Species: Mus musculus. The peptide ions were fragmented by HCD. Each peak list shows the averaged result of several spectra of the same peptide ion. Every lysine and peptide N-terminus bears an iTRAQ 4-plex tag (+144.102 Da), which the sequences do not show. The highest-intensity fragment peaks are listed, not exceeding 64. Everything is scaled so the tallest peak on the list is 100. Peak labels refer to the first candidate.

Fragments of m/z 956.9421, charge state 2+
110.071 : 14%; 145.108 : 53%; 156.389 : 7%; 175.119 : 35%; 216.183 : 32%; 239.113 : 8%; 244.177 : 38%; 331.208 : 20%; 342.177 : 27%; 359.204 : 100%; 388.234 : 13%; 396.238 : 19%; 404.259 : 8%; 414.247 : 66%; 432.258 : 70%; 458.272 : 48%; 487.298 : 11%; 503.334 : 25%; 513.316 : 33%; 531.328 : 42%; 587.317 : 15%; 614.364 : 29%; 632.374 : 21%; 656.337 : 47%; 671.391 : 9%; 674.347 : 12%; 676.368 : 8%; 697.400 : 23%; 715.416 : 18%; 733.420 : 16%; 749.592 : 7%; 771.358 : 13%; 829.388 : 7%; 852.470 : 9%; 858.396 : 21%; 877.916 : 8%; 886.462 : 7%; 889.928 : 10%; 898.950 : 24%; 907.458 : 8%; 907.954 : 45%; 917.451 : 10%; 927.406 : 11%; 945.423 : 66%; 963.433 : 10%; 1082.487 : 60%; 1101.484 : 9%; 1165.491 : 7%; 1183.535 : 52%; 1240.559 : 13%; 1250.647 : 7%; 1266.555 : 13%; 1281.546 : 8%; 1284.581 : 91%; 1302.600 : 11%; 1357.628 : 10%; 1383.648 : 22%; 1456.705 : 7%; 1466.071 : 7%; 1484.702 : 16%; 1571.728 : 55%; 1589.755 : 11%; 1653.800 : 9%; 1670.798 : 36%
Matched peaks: y1 (175.119); y3 (359.204); y4 (458.272); y5 (587.317); b1 (244.177); b2 (331.208); b3 (432.258); b4 (531.328); b5 (632.374); b6 (733.420); y3-NH3 (342.177); y6-H3PO4 (656.337); y7-H3PO4 (771.358); y8-H3PO4 (858.396); y9-H3PO4 (945.423); y10-H3PO4 (1082.487); y11-H3PO4 (1183.535); y12-H3PO4 (1284.581); y13-H3PO4 (1383.648); y14-H3PO4 (1484.702); y15-H3PO4 (1571.728); b3-H2O (414.247); b4-H2O (513.316); b5-H2O (614.364); b6-H2O (715.416); b7-H2O (852.470); b12-H3PO4 (1357.628); b13-H3PO4 (1456.705); a1 (216.183); a3 (404.259); a4 (503.334); precursor-H3PO4++ (907.954); internal TH (239.113); H immonium (110.071); tag ion (145.108)
Possible peptides:
1) VSTVTTHSSDS(+79.97)EVPSR	95%
Mods: phosphorylation on S11
Chemical formula: C72[13C]3H126N22[15N]O33P
Theoretical neutral mass: 1911.8697 Da
Intensity explained: 79%
Bond coverage: 10 of 15
From protein: Clusterin (Clu, Q06890)
Residues: 385-400
Protein's organism: Mus musculus